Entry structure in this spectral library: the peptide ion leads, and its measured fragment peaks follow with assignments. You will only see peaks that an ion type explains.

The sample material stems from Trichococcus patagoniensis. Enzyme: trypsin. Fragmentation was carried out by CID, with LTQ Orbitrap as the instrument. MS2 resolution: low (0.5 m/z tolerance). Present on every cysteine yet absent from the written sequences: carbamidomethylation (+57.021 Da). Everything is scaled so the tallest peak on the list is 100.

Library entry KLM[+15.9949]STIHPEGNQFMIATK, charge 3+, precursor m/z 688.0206
> 319.15|6 = y3+
> 432.22|5 = y4+
> 527.20|7 = b9++
> 613.04|6 = b11++
> 618.24|91 = y11++
> 672.27|6 = b6-H2O+
> 676.58|38 = b12++
> 690.23|11 = b6+
> 750.41|11 = b13++
> 794.01|8 = y14++
> 809.34|12 = b7-H2O+
> 815.99|36 = b14++
> 827.37|88 = b7+
> 828.27|32 = b7+ iso1
> 837.75|13 = y15++
> 872.31|15 = b15++
> 901.93|5 = y16-H2O++
> 908.14|26 = b16++
> 911.40|37 = y16++
> 958.29|15 = b17++ or y17-H2O++
> 967.58|100 = y17++
> 1235.50|20 = y11+
> 1236.58|14 = y11+ iso1
Match confidence: high, 99%